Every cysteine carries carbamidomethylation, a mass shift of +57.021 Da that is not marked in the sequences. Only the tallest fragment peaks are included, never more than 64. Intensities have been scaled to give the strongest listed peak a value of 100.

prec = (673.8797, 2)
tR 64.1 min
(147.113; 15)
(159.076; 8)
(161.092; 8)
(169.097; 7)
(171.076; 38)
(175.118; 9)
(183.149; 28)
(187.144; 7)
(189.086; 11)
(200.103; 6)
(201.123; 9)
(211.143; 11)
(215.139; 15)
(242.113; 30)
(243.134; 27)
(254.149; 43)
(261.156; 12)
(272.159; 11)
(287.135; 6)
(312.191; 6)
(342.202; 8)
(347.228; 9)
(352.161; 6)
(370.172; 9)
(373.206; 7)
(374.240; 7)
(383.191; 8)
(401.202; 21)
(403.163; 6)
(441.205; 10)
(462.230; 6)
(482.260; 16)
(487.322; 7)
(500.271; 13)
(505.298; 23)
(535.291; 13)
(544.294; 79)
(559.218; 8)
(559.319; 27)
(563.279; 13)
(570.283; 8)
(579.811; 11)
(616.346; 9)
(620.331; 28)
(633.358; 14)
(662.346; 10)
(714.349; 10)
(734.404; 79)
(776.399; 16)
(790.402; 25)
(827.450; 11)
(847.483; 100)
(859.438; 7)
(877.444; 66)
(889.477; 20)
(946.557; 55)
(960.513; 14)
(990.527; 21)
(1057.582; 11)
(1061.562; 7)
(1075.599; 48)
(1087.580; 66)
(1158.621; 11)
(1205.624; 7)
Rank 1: GTIQ[Deamidated]VITQGTSLK
Assignment confidence: confident
Runners-up: none
Mods: deamidation on Q4; Theoretical neutral mass: 1345.7453 Da; Precursor error: -0.3 ppm; Intensity explained: 49%; Bond coverage: 9 of 12; Protein match: D-3-phosphoglycerate dehydrogenase (PHGDH, O43175); Protein positions: 352-364
Annotation:
y1+ +K: 147.113
y3+ +SL: 347.228
y5+ +GT: 505.298
y6+ +Q: 633.358
y7+ +T: 734.404
y8+ +I: 847.483
y9+ +V: 946.557
y10+ +Q[Deamidated]: 1075.599
b2+ +GT: 159.076
b3+ +I: 272.159
b4+ +Q[Deamidated]: 401.202
b5+ +V: 500.271
y10-H2O+: 1057.582
b3-H2O+: 254.149
b4-H2O+: 383.191
b5-H2O+: 482.260
a4+: 373.206
int(TS-CO): 161.092
int(TS-H2O): 171.076
int(TI-CO): 187.144
int(TS): 189.086
int(SL): 201.123
int(TI): 215.139
int(IQ[Deamidated]): 243.134
int(TQG): 287.135
int(IQ[Deamidated]V): 342.202

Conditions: The material is from Homo sapiens. The peptides come from proteins digested with trypsin. Fragmented by HCD.